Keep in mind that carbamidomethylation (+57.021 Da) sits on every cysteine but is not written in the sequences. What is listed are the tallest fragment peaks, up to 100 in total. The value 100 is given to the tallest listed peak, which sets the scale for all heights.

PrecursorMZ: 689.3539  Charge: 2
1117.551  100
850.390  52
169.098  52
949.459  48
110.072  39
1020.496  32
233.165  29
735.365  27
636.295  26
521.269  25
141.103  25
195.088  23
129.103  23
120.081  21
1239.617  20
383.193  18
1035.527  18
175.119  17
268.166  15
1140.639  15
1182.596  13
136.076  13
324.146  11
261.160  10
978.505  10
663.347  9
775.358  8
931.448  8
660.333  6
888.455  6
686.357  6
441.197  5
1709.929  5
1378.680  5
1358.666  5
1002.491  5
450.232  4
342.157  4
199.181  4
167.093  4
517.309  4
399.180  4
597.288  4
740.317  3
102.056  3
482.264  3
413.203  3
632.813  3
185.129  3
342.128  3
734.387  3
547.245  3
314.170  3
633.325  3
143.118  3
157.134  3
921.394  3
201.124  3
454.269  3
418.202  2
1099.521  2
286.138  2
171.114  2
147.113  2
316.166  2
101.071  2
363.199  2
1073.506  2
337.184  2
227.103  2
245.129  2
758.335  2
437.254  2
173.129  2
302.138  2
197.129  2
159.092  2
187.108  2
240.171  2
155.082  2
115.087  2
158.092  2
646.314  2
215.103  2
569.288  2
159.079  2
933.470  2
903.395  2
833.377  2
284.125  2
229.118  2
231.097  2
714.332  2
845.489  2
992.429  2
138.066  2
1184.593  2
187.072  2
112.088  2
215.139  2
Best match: IFPAVDVDASSTR (0.99)
Mods: none | Mass error: -0.3 ppm | Bond coverage: 11 of 12 | Taxon: Streptomyces rimosus
Peak labels:
| m/z | ion |
|---|---|
| 175.119 | y(1) |
| 363.199 | y(3) |
| 450.232 | y(4) |
| 521.269 | y(5) |
| 636.295 | y(6) |
| 735.365 | y(7) |
| 850.390 | y(8) |
| 949.459 | y(9) |
| 1020.496 | y(10) |
| 1117.551 | y(11) |
| 632.813 | y(12)^2 |
| 261.160 | b(2) |
| 158.092 | y(1)-NH3 |
| 931.448 | y(9)-H2O |
| 1002.491 | y(10)-H2O |
| 233.165 | a(2) |
| 141.103 | PA-CO internal |
| 143.118 | AV-CO internal |
| 169.098 | PA internal |
| 171.114 | AV internal |
| 187.072 | DA internal |
| 187.108 | VD-CO internal |
| 215.103 | VD internal |
| 245.129 | FP internal |
| 268.166 | PAV internal |
| 286.138 | AVD internal |
| 314.170 | VDV internal |
| 316.166 | FPA internal |
| 383.193 | PAVD internal |
| 482.264 | PAVDV internal |
| 597.288 | PAVDVD internal |
| 112.088 | imm. R-NH3 |
| 120.081 | imm. F |

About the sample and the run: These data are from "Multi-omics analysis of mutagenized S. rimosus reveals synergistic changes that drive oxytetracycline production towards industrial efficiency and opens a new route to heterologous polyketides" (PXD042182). This one is from Streptomyces rimosus subsp. rimosus. Sample details: material: cells. The proteins were cleaved with trypsin. The measurements were made on Q Exactive HF. Fragment peaks have been charge-reduced to 1+ wherever their charge could be determined.